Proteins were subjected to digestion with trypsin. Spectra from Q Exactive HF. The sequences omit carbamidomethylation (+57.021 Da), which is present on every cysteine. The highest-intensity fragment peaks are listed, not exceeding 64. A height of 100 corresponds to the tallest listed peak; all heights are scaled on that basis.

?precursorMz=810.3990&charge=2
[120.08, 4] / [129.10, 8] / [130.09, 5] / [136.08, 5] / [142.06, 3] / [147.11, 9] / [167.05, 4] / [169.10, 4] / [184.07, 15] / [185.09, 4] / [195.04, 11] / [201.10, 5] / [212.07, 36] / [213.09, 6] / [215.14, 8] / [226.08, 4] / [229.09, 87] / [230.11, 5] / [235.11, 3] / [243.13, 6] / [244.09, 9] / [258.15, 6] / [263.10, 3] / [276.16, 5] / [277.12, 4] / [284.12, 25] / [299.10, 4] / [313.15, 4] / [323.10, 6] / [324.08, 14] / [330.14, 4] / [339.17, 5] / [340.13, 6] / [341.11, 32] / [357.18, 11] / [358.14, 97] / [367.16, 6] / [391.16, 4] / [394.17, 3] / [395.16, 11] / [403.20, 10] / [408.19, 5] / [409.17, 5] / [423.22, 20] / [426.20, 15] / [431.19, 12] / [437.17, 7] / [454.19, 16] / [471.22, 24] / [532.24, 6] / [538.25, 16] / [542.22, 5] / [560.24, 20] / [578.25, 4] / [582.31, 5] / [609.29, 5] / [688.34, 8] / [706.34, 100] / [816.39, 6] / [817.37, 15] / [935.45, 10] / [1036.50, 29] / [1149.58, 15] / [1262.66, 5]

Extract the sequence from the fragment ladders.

Precursor m/z 810.3990, charge 2+, neutral mass 1618.783 Da.

y ladder (C-terminus first), start = water + proton (19.018):
y1 147.11: +128.09 = K
y2 276.16: +129.05 = E
y3 423.22: +147.06 = F
y4 538.25: +115.03 = D
y5 609.29: +71.04 = A
y6 706.34: +97.05 = P
y8 935.45: +229.11 = possibly Q + T (order not shown)
y9 1036.50: +101.05 = T
y10 1149.58: +113.08 = L/I
y11 1262.66: +113.08 = L/I
Difference between MH+ and the last y ion: 357.13 = a stretch of undetermined residues

b ladder, read from the N-terminal end, beginning with a proton (1.007):
b2 229.09: +228.08 = possibly M + P, or N + N (order not shown)
b3 358.14: +129.05 = E
b4 471.22: +113.08 = L/I

Sequence with mass gaps: <228.08>ELLT<229.11>PADFEK. I and L are not distinguished.

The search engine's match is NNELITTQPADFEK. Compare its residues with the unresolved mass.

228.08: NN, 228.086 by calculation
229.11: TQ, 229.106 by calculation
The peptide's calculated mass is 1618.784 Da.

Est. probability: 99%
Fragment annotation: 706.34 [y6], 358.14 [b3], 229.09 [b2], 212.07 [b2-NH3], 341.11 [b3-NH3], 1036.50 [y9], 284.12 [int PAD], 471.22 [b4], 423.22 [y3], 560.24 [int PADFE], 538.25 [y4], 454.19 [b4-NH3], 817.37 [y7-NH3], 1149.58 [y10], 431.19 [int PADF], 357.18 [int NEL], 935.45 [y8], 147.11 [y1], 244.09 [int NE], 129.10 [y1-H2O], 215.14 [int IT], 688.34 [y6-H2O], 816.39 [y7-H2O], 258.15 [y2-H2O], 340.13 [b3-H2O], 243.13 [int EL], 276.16 [y2], 230.11 [int TQ], 1262.66 [y11], 130.09 [y1-NH3], 201.10 [a2], 339.17 [int NEL-H2O], 609.29 [y5], 330.14 [a3], 120.08 [imm(F)], 277.12 [int FE], 169.10 [int PA], 226.08 [int NE-H2O], 235.11 [int DF-CO], 263.10 [int DF]